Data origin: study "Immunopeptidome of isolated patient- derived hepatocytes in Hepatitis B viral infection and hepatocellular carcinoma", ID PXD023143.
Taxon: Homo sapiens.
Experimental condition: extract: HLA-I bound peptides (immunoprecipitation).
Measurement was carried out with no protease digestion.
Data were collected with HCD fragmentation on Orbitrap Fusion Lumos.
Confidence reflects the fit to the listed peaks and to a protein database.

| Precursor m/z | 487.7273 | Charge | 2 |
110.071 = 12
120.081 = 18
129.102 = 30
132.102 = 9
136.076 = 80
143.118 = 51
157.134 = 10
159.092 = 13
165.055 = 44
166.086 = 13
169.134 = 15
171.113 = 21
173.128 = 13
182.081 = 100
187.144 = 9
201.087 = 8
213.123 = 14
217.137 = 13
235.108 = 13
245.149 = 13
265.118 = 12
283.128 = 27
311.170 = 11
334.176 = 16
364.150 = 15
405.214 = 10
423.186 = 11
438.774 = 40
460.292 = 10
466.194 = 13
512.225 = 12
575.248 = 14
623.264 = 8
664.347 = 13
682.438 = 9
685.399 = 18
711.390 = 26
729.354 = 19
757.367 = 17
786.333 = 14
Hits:
- AVYAESATY	confident
Calculated mass: 973.4393 Da; Share of listed intensity explained: 47%; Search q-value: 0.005; Protein: Glycerol-3-phosphate acyltransferase 1, mitochondrial (GPAM, Q9HCL2); Location: 768-776; Protein's organism: Homo sapiens; Measured neutral mass: 973.440 Da; Order taken from the database: A1-V2, E5-A7
Fragment matches:
  182.08 y1
  136.08 imm. Y
  143.12 a2
  283.13 y2
  171.11 b2
  334.18 b3
  364.15 internal YAE
  786.33 y7-H2O
  235.11 internal YA
  265.12 y2-H2O
  423.19 y4-H2O
  405.21 b4
  623.26 y6-H2O
  201.09 internal AE